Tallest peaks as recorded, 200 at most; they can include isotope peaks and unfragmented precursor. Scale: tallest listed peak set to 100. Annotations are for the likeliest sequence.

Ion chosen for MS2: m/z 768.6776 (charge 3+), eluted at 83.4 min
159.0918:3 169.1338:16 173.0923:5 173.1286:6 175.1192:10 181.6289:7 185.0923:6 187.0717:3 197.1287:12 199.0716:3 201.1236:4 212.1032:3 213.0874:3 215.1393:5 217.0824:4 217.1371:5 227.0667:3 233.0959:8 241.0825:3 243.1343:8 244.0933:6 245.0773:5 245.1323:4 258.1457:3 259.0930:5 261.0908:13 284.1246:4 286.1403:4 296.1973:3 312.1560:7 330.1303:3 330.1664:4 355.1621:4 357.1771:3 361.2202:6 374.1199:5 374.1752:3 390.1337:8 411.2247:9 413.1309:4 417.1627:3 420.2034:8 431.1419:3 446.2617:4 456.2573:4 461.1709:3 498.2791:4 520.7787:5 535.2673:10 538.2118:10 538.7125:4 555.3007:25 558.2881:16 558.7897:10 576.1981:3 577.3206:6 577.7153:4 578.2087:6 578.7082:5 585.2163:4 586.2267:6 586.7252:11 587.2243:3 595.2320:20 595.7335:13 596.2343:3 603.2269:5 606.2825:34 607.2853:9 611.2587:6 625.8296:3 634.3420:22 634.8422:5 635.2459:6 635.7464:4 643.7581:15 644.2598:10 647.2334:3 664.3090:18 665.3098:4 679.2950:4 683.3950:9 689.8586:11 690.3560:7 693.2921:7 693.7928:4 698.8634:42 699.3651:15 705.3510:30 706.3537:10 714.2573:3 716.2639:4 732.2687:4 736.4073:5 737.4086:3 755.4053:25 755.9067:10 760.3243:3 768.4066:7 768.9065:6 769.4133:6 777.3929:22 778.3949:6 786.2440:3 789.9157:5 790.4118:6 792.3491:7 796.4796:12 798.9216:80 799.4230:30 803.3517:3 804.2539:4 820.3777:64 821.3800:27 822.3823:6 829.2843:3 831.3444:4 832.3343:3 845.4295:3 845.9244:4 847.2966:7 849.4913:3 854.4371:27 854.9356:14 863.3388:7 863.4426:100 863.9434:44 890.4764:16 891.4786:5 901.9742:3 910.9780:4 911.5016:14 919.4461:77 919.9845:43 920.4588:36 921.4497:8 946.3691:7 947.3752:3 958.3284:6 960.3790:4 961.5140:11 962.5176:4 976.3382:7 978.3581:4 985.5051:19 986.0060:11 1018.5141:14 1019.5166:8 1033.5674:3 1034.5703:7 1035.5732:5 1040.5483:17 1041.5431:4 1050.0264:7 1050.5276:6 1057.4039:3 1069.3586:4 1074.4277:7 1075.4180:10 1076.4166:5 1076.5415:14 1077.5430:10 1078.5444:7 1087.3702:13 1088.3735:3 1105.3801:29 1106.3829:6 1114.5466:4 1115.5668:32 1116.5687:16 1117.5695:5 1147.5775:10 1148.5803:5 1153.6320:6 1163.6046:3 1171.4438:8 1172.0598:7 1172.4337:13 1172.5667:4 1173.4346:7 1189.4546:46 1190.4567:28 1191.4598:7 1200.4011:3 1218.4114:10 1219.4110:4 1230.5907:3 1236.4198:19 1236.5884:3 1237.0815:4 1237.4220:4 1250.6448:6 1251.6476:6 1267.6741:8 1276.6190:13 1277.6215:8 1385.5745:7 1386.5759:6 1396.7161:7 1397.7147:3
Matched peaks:
175.1192	y1 +R
420.2034	y3 +NM
606.2825	y4 +W
705.3510	y5 +V
820.3777	y6 +D
919.4461	y7 +V
1018.5141	y8 +V
1115.5668	y9 +P
558.2881	y9^2+
1230.5907	y10 +D
212.1032	b2 +NP
611.2587	b5 +DFH
831.3444	b7 +GY
946.3691	b8 +D
1074.4277	b9 +Q
1189.4546	b10 +D
595.2320	b10^2+
643.7581	b11^2+ +P
1385.5745	b12 +V
693.2921	b12^2+
803.3517	y6-NH3
1057.4039	b9-NH3
1171.4438	b10-H2O
1172.4337	b10-NH3
586.2267	b10-H2O^2+
635.2459	b11-NH3^2+
296.1973	PVV internal
312.1560	DPV internal
411.2247	DPVV internal
159.0918	Imm-W
558.7897	y9^2+ M+1
595.7335	b10^2+ M+1
596.2343	b10^2+ M+2
607.2853	y4 M+1
635.7464	b11-NH3^2+ M+1
644.2598	b11^2+ M+1
693.7928	b12^2+ M+1
706.3537	y5 M+1
821.3800	y6 M+1
822.3823	y6 M+2
947.3752	b8 M+1
1019.5166	y8 M+1
1116.5687	y9 M+1
1117.5695	y9 M+2
1173.4346	b10-NH3 M+1
1190.4567	b10 M+1
1191.4598	b10 M+2
1386.5759	b12 M+1
Proposed sequence: NPDFHGYDQDPVVDVWNMR
Probability: 0.99
Mods: none
Monoisotopic mass: 2303.0066 Da
Mass error: +1.9 ppm
Share of listed intensity explained: 32%
Cleavages seen: 13 of 18
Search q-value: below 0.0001
Measured neutral mass: 2303.011 Da
Order not shown by the fragments: N1-P2, D3-H5, G6-Y7, N17-M18
Likely co-fragmented peptide: ATEDGEEDEEMIESIENLEDLKGHSVR, charge 4, m/z 769.35; its peaks: b2 173.0923, y3 361.2202, b4 417.1627, y4 498.2791, y5 555.3007, b6 603.2269, y6 683.3950, b7 732.2687, y7 796.4796, b8 847.2966, y8 911.5016, b9 976.3382, y9 1040.5483, b10 1105.3801, y10 1153.6320, b11 1236.4198, y11 1267.6741, y12 1396.7161

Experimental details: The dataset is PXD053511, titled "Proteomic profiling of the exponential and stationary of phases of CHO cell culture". Organism: Cricetulus griseus. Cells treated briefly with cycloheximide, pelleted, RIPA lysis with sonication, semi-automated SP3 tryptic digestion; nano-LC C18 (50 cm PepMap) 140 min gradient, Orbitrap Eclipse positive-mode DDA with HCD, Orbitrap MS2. Cleaved with trypsin. Measured on Orbitrap Eclipse (HCD).